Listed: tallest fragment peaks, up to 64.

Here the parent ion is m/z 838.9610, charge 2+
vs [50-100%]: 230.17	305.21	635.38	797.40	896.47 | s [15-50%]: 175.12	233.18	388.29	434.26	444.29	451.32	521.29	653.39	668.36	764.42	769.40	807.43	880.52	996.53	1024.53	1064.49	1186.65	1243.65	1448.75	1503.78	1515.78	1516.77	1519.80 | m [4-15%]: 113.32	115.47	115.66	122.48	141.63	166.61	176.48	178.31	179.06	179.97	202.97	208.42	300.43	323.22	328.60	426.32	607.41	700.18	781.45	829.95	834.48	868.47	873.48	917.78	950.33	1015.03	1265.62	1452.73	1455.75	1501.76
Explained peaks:
- 305.21: intact tag
- 434.26: b1
- 451.32: y1
- 521.29: b2
- 635.38: y2-H2O
- 653.39: y2
- 668.36: b3
- 764.42: y3-NH3
- 769.40: a4
- 781.45: y3
- 797.40: b4
- 829.95: precursor-H2O^2+
- 868.47: a5
- 880.52: y4
- 896.47: b5
- 996.53: a6
- 1024.53: b6
- 1243.65: y7
Best match: (tmtpro)-ESFEVQW(ox)K(tmtpro) [0.90]
Molecular formula: C65[13C]14H119N13[15N]4O22; Precursor error: +0.5 ppm; Bond coverage: 7 of 7; Neutral mass: 1675.907 Da

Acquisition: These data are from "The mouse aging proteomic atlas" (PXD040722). Material from Mus musculus was analysed. Conditions of this sample: strain: C57BL/6J; genotype: wild type; mixed in run: ages 6, 15, 24 and 30 months. Peptides were generated by digestion with trypsin. The experiment used Orbitrap Fusion Lumos as its mass spectrometer.